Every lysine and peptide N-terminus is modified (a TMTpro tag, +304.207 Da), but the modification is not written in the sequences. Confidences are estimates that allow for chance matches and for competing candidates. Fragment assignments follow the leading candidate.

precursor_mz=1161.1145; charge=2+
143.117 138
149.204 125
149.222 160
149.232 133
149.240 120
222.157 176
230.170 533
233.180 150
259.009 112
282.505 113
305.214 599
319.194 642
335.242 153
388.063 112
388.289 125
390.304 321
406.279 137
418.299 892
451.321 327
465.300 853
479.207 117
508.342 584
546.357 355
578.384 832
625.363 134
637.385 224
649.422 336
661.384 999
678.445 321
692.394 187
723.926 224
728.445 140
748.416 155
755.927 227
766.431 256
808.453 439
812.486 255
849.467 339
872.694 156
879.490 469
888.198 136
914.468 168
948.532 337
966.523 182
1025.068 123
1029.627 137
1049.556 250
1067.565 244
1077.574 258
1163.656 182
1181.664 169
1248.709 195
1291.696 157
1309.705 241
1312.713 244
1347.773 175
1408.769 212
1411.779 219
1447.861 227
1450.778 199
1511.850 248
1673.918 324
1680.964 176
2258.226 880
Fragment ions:
- 451.321: y1
- 508.342: y2
- 637.385: y3
- 766.431: y4
- 418.299: b1
- 546.357: b2
- 661.384: b3
- 808.453: b4
- 879.490: b5
- 966.523: b6
- 1067.565: b7
- 1309.705: b9
- 1408.769: b10
- 748.416: y4-18
- 849.467: y5-64
- 948.532: y6-64
- 1077.574: y7-64
- 1049.556: b7-18
- 1291.696: b9-18
- 390.304: a1
- 305.214: tag ion
Leading candidate: LQDFASTIEVM[Oxidation]EEGK (99%)
Mods: oxidation on M11; Elemental formula: C89[13C]14H167N19[15N]4O34S; Precursor error: +1.2 ppm; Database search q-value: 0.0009; Protein: Myosin-11 (Myh11, O08638); Residues: 1380-1394; Organism: Mus musculus

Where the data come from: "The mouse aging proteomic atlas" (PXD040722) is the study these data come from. The biological source of the sample is Mus musculus. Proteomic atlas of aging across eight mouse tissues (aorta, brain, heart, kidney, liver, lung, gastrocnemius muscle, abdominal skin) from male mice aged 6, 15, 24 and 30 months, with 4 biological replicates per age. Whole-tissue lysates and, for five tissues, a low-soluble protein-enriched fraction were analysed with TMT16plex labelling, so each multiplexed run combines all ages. Sample details: strain: C57BL/6J; genotype: wild type; mixed in run: ages 6, 15, 24 and 30 months. Proteins were subjected to digestion with trypsin. Acquired on Orbitrap Fusion Lumos.